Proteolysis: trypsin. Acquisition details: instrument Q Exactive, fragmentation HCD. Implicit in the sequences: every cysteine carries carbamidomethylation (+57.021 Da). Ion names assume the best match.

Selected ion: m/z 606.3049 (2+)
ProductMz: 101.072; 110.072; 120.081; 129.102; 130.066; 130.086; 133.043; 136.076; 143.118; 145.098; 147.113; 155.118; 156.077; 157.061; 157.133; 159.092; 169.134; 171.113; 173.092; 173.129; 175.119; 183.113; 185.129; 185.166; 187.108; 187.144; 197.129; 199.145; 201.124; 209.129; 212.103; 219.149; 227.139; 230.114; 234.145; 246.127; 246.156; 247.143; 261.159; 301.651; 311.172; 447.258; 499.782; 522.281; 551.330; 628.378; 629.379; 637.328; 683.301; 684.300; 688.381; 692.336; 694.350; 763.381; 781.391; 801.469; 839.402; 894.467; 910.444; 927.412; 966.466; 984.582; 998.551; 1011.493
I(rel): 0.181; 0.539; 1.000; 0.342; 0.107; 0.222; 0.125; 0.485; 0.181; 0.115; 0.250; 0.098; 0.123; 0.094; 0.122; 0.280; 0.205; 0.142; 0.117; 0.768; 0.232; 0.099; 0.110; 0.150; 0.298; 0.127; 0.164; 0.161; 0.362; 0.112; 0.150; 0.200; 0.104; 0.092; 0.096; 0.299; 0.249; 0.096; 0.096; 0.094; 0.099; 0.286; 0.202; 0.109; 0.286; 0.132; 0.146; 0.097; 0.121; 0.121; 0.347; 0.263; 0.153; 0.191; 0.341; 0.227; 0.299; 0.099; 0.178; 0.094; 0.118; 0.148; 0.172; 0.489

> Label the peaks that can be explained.
- Imm-F, 120.08
- a2, 173.13
- y1, 175.12
- b2-H2O, 183.11
- b2, 201.12
- y2, 246.16
- y6, 692.34
- y7, 839.40
- y8, 910.44
- b9, 966.47
- y9, 1011.49

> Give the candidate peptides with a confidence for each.
TVTAFSPFDAR
Conf.: confident, 99%
Other contenders: none

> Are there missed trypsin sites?
None present.

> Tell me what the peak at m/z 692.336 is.
The ion observed at m/z 692.336 is y6. It represents the last 6 residues (SPFDAR), charge 1+.